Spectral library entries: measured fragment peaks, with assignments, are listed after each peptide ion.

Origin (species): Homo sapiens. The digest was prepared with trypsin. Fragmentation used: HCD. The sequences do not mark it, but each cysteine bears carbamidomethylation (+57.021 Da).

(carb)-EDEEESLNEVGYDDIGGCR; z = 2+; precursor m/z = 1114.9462
241.081 45 internal EE-18
245.076 135 internal DE
259.092 117 internal EE
288.082 74 b2
328.113 63 internal EES-18
346.124 35 internal EES
356.108 43 internal DEE-18
374.119 173 internal DEE
392.170 58 y3
417.124 190 b3
444.209 34 internal ESLN
449.192 309 y4
485.151 49
503.161 86 internal DEEE
528.156 37 b4-18
546.167 267 b4
562.276 206 y5
572.183 47
657.194 33 b5-18
675.208 126 b5
677.302 176 y6
726.221 34
744.230 210 b6-18
762.241 64 b6
792.328 198 y7
857.314 110 b7-18
946.356 37
955.392 136 y8
1012.413 999 y9
1101.381 53 b9-17
1111.482 346 y10
1118.410 202 b9
1222.509 44 y11-18
1240.524 153 y11
1337.545 63 y12-17
1354.567 386 y12
1467.652 98 y13
1537.650 32 y14-17
1554.683 173 y14
1683.729 58 y15
Confidence in the match: firm

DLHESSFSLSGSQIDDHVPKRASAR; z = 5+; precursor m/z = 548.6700
110.071 137 imm(H)
120.081 573 imm(F)
173.128 320
201.123 170 a2
213.086 107
216.097 105 internal SQ
296.123 124
314.133 502
366.177 168 b3
393.240 406 y7^2+
394.682 109
442.774 137 y8^2+
492.269 140
492.597 230
495.218 181 b4
511.303 707 y9^2+
521.278 138
527.280 236 y14^3+
540.617 105
546.288 511 y15^3+
568.816 318 y10^2+
569.310 275
569.629 208
575.297 999 y16^3+
582.249 142 b5
612.994 137 y17^3+
626.330 801 y11^2+
633.259 116
651.272 292 b6-18
669.281 222 b6
682.871 702 y12^2+
738.402 133
746.898 141 y13^2+
790.409 124 y14^2+
798.337 198 b7-18
816.345 110 b7
818.926 135 y15^2+
862.445 248 y16^2+
885.370 478 b8-18
903.381 298 b8
Confidence in the match: good

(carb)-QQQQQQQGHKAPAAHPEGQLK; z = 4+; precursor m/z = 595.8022
129.066 182
129.102 255 y1-18
130.086 104 y1-17
144.076 131 a1
146.092 90
147.113 141 y1
172.071 404 b1
239.112 145
240.097 230
257.124 179 internal QQ
266.076 176
283.103 271 b2-17
300.129 105 b2
336.188 246 y6^2+
351.128 92
368.155 173
377.108 108
394.134 129
412.181 130 internal PEGQ
445.277 96 y4
524.281 300 y10^2+
525.267 80 internal PEGQL
559.799 114 y11^2+
560.297 116 y11^2+ 13C
560.624 83
560.958 109
574.315 92 y5
603.311 163
609.319 89
623.847 82 y12^2+
633.306 130
645.998 180
646.330 244
652.005 109
671.369 999 y6
683.342 90
688.684 158
731.364 82
808.427 93 y7
1047.557 237 y10
Confidence in the match: firm